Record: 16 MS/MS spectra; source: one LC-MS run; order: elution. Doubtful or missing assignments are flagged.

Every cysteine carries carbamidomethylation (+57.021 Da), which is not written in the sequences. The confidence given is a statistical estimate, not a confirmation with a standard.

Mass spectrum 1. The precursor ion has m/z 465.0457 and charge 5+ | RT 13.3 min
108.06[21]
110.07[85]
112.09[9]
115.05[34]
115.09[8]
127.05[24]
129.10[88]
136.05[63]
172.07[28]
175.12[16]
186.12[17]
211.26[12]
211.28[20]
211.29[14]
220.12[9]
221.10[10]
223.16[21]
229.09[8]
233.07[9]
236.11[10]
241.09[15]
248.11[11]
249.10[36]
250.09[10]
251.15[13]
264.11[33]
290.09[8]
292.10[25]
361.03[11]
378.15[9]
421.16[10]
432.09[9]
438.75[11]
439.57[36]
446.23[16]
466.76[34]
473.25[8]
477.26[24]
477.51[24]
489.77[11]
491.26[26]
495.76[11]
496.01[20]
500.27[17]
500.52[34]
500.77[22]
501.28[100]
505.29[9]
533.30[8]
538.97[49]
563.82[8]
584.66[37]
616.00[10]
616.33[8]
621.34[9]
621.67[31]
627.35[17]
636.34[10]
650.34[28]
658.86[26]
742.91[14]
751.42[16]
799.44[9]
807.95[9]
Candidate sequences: no confident match

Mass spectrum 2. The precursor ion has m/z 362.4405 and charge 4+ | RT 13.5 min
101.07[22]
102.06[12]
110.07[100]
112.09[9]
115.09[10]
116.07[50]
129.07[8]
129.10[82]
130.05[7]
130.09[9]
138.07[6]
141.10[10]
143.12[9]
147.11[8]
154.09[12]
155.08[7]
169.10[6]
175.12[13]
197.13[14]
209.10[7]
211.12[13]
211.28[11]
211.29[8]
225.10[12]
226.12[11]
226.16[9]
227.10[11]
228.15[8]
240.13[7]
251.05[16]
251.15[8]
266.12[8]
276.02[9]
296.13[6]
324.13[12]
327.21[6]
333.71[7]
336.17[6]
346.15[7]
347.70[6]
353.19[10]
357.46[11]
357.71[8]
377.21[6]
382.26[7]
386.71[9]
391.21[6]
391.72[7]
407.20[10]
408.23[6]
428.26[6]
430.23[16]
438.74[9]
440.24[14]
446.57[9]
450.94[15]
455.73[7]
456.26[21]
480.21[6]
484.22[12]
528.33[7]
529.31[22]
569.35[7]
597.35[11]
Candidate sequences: unassigned

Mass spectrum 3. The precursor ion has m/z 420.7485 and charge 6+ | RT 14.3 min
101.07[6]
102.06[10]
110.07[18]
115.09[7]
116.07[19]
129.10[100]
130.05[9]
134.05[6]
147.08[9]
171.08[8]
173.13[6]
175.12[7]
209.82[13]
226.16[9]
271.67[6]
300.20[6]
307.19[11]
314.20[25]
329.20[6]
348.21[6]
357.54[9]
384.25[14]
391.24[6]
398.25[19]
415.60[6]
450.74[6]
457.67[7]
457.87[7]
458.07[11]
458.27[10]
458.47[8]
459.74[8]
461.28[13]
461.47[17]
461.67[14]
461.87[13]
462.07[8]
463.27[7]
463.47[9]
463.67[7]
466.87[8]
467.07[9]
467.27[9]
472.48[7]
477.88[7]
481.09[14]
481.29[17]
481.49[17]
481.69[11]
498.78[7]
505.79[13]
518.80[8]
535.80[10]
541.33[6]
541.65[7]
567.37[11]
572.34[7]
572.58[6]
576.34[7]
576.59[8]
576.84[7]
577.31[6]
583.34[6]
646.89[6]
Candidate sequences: no peptide assigned

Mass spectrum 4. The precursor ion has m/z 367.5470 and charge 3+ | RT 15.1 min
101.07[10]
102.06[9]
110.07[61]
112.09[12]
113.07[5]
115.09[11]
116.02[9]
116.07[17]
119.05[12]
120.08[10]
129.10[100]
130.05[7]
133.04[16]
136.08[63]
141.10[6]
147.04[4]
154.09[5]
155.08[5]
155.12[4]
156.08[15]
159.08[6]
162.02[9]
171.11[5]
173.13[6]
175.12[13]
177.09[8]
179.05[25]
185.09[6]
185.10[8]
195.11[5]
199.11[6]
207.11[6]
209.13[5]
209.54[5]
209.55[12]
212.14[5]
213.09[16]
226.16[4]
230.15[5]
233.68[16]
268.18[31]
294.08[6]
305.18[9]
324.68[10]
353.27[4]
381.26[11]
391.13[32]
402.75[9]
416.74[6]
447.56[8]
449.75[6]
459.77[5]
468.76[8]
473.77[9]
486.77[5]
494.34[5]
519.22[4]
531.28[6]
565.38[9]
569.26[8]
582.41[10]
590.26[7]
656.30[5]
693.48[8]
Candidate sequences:
1) KRILAKPDC, confident
Fragment matches: imm(R-NH3) 112.09, imm(C(cam)) 133.04, y(1) 179.05, b(2)-NH3 268.18, y(2) 294.08, b(3)-NH3 381.26, y(3) 391.13, y(8) 2+ 486.77, b(4)-NH3 494.34, y(4) 519.22, b(5)-NH3 565.38, b(5) 582.41, y(5) 590.26, b(6)-NH3 693.48

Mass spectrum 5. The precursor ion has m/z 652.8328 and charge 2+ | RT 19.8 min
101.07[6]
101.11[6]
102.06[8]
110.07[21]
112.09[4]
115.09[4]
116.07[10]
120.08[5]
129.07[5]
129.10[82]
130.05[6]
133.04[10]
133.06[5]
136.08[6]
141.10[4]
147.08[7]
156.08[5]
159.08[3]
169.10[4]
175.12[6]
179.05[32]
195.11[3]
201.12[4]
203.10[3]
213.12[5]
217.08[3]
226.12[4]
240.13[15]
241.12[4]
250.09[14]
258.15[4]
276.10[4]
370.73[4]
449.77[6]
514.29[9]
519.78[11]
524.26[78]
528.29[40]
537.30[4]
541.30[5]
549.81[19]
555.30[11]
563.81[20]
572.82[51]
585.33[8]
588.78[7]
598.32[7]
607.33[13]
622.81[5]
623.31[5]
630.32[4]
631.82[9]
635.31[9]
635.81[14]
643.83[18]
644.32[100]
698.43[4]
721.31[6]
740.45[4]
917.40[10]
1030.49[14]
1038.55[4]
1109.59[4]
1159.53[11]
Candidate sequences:
1) KELGRRWEAC, fairly confident
Fragment matches: a(1) 101.11, imm(E) 102.06, imm(R-NH3) 112.09, imm(C(cam)) 133.04, y(1) 179.05, b(2)-H2O 240.13, b(2)-NH3 241.12, y(2) 250.09, b(2) 258.15, b(6) 2+ 370.73, b(8)-NH3 2+ 519.78, y(8) 2+ 524.26, b(8) 2+ 528.29, b(9)-NH3 2+ 555.30, b(9) 2+ 563.81, y(9) 2+ 588.78, parent-H2O 2+ 643.83, parent-NH3 2+ 644.32, y(5) 721.31, b(6) 740.45, y(7)-NH3 917.40, y(8)-NH3 1030.49, b(8)-NH3 1038.55, b(9)-NH3 1109.59, y(9)-NH3 1159.53

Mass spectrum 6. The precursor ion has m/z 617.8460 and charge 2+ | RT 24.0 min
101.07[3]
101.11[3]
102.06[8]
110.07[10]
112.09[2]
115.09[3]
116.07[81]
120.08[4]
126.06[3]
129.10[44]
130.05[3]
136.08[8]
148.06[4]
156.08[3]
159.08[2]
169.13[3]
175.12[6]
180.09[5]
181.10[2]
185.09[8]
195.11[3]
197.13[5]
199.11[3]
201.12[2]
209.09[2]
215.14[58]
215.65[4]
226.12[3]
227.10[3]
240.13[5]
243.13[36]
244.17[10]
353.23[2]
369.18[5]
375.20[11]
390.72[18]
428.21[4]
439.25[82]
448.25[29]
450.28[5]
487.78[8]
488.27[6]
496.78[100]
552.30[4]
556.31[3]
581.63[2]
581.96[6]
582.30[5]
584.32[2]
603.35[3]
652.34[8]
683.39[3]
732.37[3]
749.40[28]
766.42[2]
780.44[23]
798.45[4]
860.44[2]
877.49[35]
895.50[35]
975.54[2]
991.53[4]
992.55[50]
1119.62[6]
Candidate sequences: no confident match

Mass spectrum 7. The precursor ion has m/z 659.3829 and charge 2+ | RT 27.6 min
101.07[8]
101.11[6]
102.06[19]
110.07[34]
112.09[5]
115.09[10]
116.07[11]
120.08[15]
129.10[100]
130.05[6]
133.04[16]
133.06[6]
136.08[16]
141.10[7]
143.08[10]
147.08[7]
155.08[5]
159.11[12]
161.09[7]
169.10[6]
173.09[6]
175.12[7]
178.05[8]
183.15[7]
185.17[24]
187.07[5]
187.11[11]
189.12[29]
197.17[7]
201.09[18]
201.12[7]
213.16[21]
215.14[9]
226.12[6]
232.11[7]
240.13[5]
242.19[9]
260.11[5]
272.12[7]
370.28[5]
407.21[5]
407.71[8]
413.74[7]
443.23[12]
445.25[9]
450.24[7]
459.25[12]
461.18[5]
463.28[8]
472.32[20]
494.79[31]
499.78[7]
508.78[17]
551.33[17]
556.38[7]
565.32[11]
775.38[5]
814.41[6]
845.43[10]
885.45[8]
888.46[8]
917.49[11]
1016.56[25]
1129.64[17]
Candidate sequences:
1) KIKSVGGSCVLVA, fairly confident
Fragment matches: a(1) 101.11, imm(C(cam)) 133.04, y(2) 189.12, b(2) 242.19, b(3) 370.28, b(9)-H2O 2+ 450.24, b(9) 2+ 459.25, b(10)-H2O 2+ 499.78, b(10) 2+ 508.78, b(5) 556.38, b(11) 2+ 565.32, b(9) 917.49, b(10) 1016.56, b(11) 1129.64

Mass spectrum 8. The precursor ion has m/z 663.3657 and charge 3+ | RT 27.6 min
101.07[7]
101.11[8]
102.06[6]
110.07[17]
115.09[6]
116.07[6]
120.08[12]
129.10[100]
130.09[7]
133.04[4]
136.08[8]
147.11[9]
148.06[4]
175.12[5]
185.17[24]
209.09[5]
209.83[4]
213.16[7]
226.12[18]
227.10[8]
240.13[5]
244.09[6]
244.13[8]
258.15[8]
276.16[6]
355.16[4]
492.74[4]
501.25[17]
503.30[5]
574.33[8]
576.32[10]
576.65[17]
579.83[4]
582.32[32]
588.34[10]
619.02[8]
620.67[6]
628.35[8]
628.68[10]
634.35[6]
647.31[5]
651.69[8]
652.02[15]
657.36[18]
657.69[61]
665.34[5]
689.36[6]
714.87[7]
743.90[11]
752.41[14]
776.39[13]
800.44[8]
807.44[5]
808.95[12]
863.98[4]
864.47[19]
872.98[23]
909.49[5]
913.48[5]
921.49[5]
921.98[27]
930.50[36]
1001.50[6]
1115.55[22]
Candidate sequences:
1) KDQLAQEVRRRNQFLS, fairly confident
Fragment matches: imm(Q) 101.07, a(1) 101.11, imm(E) 102.06, imm(F) 120.08, b(2)-H2O 226.12, b(2)-NH3 227.10, b(2) 244.13, b(3)-NH3 355.16, y(9)-NH3 2+ 579.83, y(14) 3+ 582.32, y(9) 2+ 588.34, y(15) 3+ 620.67, parent-H2O 3+ 657.36, parent-NH3 3+ 657.69, y(12)-NH3 2+ 743.90, y(12) 2+ 752.41, y(13)-NH3 2+ 800.44, y(13) 2+ 808.95, y(14)-H2O 2+ 863.98, y(14)-NH3 2+ 864.47, y(14) 2+ 872.98, y(15)-H2O 2+ 921.49, y(15)-NH3 2+ 921.98, y(15) 2+ 930.50

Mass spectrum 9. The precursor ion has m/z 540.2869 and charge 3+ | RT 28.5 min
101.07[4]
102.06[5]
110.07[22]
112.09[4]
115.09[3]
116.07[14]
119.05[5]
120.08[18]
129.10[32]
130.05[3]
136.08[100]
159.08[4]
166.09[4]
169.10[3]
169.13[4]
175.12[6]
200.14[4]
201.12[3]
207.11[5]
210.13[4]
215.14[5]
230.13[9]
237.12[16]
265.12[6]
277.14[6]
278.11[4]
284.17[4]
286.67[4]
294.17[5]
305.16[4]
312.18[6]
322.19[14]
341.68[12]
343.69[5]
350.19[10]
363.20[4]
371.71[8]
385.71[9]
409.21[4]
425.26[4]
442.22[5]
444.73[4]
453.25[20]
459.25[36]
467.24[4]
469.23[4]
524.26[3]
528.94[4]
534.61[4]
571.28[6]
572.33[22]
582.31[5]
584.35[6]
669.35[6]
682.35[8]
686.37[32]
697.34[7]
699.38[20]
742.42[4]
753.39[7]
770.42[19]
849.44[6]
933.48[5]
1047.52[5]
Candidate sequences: no peptide assigned

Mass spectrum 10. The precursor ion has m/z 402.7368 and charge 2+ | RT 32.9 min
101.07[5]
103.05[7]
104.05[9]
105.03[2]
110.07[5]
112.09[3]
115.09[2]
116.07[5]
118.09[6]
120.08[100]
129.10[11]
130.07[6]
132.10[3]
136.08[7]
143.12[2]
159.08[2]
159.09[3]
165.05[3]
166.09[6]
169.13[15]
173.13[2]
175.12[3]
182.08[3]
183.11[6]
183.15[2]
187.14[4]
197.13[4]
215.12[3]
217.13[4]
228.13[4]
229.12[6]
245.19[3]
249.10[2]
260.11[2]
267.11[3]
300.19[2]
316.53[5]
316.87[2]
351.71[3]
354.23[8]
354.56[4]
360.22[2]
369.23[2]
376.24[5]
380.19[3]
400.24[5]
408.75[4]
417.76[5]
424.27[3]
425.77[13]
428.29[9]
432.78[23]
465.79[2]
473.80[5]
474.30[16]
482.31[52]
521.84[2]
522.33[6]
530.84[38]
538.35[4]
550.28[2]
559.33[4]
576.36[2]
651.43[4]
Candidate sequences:
1) KSVLMQV, tentative
Fragment matches: imm(Q) 101.07, imm(M) 104.05, y(1) 118.09, y(2)-H2O 228.13, y(2)-NH3 229.12, b(4) 428.29, b(5) 559.33

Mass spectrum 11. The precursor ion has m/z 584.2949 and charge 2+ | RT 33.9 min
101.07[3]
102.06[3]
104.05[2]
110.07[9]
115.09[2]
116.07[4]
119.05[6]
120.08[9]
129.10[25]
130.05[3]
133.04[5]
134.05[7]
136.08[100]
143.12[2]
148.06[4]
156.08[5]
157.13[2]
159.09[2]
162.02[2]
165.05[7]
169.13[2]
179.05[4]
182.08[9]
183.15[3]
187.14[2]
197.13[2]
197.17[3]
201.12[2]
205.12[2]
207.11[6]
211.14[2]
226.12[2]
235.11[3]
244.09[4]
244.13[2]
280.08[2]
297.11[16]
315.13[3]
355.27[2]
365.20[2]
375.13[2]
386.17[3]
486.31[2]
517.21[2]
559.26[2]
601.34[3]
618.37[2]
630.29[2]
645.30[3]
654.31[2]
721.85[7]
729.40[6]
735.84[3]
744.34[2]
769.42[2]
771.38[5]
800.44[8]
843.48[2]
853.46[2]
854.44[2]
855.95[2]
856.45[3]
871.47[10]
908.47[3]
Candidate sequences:
1) KLLMDQAAYD, fairly confident
Fragment matches: imm(Q) 101.07, imm(M) 104.05, y(1) 134.05, imm(Y) 136.08, internal-AY-CO 207.11, internal-AY 235.11, internal-DQ 244.09, y(2) 297.11, internal-DQA 315.13, b(3) 355.27, b(6) 2+ 365.20, internal-MDQ 375.13, internal-DQAA 386.17, b(4) 486.31, b(5) 601.34, b(6) 729.40, b(7) 800.44, a(8) 843.48, b(8)-H2O 853.46, b(8)-NH3 854.44, b(8) 871.47

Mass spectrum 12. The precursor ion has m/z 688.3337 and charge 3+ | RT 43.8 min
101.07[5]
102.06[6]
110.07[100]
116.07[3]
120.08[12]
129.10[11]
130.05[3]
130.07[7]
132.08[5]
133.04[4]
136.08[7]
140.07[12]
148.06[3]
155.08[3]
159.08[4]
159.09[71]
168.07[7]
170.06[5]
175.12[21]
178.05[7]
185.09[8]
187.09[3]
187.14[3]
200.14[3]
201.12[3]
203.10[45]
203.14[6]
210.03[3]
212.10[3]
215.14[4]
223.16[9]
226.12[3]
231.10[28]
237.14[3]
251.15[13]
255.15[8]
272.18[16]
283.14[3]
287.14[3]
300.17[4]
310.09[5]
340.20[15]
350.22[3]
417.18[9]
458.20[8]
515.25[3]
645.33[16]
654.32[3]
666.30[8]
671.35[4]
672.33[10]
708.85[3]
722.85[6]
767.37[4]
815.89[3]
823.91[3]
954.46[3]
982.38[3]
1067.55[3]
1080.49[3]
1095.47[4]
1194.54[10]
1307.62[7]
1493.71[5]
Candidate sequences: no peptide assigned

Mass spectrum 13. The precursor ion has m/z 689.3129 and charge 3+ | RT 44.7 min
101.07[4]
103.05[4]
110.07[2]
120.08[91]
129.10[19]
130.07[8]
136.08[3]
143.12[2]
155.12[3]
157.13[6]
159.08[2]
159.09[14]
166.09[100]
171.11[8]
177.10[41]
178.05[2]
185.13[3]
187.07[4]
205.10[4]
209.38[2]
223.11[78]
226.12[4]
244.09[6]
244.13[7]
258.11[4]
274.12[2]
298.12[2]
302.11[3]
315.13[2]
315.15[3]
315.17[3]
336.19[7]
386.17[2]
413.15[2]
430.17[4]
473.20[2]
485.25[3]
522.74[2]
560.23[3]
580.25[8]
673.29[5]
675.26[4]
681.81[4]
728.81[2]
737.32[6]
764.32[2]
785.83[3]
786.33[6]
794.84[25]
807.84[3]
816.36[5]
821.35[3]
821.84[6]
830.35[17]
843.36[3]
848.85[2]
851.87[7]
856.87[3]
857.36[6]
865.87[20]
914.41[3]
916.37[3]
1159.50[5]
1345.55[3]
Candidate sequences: none found

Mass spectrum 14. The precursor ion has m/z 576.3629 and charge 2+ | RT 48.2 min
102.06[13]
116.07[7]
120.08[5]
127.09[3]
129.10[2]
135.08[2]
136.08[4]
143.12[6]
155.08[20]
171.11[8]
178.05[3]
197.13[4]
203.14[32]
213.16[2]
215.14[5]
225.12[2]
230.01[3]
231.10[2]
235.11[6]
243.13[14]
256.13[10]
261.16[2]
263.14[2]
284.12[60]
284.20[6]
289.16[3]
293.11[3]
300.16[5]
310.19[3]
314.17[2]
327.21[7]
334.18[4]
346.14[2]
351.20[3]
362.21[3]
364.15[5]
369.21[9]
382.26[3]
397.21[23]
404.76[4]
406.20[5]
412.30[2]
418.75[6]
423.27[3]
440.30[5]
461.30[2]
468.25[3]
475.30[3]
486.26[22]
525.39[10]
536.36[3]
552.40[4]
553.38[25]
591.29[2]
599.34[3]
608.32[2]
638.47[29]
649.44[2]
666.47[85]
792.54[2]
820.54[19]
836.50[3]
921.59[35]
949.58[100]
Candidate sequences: unassigned

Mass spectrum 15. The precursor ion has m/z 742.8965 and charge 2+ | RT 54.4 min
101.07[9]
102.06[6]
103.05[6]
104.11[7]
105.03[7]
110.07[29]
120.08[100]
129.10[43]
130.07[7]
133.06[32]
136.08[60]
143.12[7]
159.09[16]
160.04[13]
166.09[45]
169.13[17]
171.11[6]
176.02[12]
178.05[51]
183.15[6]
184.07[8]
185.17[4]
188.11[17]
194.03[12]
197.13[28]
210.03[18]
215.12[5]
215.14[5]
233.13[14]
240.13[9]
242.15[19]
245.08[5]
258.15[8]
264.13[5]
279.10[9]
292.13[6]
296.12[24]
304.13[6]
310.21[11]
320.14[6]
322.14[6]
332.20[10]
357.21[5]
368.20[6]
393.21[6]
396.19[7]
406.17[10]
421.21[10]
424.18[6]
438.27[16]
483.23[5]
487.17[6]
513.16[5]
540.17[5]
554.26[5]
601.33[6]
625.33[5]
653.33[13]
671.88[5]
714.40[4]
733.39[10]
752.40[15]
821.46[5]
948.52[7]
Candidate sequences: no reliable match

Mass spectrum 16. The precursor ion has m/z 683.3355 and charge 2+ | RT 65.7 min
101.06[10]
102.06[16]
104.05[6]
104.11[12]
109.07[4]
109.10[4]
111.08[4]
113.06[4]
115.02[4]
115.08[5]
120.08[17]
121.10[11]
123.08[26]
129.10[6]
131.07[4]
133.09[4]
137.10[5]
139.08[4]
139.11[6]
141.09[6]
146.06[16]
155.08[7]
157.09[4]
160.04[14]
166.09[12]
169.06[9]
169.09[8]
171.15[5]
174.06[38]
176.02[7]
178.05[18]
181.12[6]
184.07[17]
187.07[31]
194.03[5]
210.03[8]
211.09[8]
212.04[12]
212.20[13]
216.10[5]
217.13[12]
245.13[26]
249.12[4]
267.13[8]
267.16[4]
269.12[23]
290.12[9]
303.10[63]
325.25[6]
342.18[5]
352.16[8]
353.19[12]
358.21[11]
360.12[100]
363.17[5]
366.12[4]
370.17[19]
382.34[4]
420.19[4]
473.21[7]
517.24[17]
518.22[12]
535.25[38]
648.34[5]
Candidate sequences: unidentified

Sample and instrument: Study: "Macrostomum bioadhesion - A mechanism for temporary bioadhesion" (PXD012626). organism=Macrostomum lignano. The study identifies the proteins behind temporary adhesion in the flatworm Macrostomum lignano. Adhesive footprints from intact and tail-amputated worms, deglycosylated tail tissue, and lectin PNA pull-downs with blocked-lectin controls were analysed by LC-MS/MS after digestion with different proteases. The peptides come from proteins digested with Lys-N. Peptides were fragmented with HCD and the spectra were recorded on Q Exactive.